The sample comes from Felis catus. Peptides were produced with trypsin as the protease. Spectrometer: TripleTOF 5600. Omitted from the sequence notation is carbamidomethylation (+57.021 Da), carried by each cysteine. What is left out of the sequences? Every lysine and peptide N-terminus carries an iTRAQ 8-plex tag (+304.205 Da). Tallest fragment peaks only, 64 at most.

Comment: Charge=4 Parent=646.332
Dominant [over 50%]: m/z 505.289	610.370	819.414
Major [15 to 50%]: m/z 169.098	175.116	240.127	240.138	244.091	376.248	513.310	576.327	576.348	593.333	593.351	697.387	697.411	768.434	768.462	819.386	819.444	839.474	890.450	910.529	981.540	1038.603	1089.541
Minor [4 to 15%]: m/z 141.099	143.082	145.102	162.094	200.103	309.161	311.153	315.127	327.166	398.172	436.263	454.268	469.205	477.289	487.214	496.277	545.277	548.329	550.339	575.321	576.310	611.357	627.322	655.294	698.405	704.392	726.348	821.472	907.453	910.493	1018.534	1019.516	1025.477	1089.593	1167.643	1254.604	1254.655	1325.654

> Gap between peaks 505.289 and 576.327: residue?
The two peaks differ by 71.038; this matches alanine (A), residue mass 71.037.

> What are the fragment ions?
internal-AA = 143.082, internal-AP = 169.098, y1 = 175.116, internal-AQ = 200.103, internal-AGD = 244.091, internal-DAQ = 315.127, internal-PAAS = 327.166, b1 = 376.248, a2 = 477.289, b2 = 505.289, y4 = 513.310, a3 = 548.329, b3 = 576.327, y5-NH3 = 593.333, y5 = 610.370, y6 = 697.411, b5 = 704.392, y7 = 768.434, b6 = 819.414, y8-H2O = 821.472, y8 = 839.474, b7 = 890.450, y9 = 910.493, y10 = 981.540, b9 = 1089.541, y13 = 1254.655, y14 = 1325.654

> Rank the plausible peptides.
AEAAGDAQAPAASEGAAAASPPQLR 0.99

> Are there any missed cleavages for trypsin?
None were missed.

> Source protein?
Enoyl reductase (ER) domain-containing protein (VAT1, A0ABI7WPM1), residues 111 to 135.